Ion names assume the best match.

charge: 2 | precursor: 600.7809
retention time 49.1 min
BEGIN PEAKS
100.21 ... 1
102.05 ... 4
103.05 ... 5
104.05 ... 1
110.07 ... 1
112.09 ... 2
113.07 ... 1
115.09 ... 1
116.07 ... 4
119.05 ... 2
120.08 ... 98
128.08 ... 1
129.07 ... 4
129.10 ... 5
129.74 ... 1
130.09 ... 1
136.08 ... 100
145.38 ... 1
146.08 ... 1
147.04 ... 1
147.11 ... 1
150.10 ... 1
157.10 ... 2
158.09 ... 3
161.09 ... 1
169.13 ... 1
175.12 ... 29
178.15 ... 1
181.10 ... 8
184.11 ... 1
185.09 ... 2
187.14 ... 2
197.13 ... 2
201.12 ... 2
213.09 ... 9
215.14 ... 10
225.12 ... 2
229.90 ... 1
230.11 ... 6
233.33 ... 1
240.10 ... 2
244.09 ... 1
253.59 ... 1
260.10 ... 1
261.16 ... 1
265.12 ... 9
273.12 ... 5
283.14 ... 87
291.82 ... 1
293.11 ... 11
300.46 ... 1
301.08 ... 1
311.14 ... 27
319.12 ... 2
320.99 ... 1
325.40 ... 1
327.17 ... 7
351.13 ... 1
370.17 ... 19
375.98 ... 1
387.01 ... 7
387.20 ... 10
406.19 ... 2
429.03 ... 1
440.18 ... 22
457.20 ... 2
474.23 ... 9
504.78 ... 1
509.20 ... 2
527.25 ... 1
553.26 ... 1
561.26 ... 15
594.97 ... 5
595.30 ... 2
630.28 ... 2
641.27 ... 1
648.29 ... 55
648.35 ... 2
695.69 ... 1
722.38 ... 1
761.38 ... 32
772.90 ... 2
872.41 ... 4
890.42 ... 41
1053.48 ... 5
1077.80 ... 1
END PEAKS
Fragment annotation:
175.12	y1 +R
387.20	y3 +PD
474.23	y4 +S
561.26	y5 +S
648.29	y6 +S
761.38	y7 +I
890.42	y8 +E
1053.48	y9 +Y
527.25	y9²⁺
311.14	b2 +FY
440.18	b3 +E
553.26	b4 +I
158.09	y1-NH3
273.12	y2-NH3
370.17	y3-NH3
457.20	y4-NH3
630.28	y6-H2O
872.41	y8-H2O
283.14	a2
157.10	int. SP-CO
185.09	int. SP
201.12	int. IS
213.09	int. PD
265.12	int. YE-CO
293.11	int. YE
406.19	int. YEI
102.05	imm E
112.09	imm R-NH3
120.08	imm F
136.08	imm Y
Assignment: FYEISSSPDR
ID confidence: 99%
Modified residues: none; Chemical formula: C53H77N13O19; Monoisotopic mass: 1199.5459 Da; Precursor mass error: +1.1 ppm; Backbone bonds with an ion: 8 of 9; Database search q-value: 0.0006; Neutral mass: 1199.547 Da; Termini: one end was not made by the enzyme

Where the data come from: Taxonomy: Brugia malayi. Worm lysis in SDS/DTT, FASP trypsin digestion, optional Fbs1-GYR N-glycopeptide enrichment, PNGase F deglycosylation in 18O water; nanoLC C18 (Aurora 25 cm) 180 min gradient, Q Exactive, top-10 stepped-energy HCD, technical triplicates. Recorded for this sample: material: whole worms; time: adult female; treatment: PNGase F deglycosylation in 18O water; extract: total tryptic peptides (no enrichment). Cleavage enzyme: trypsin. Instrument: Q Exactive, HCD.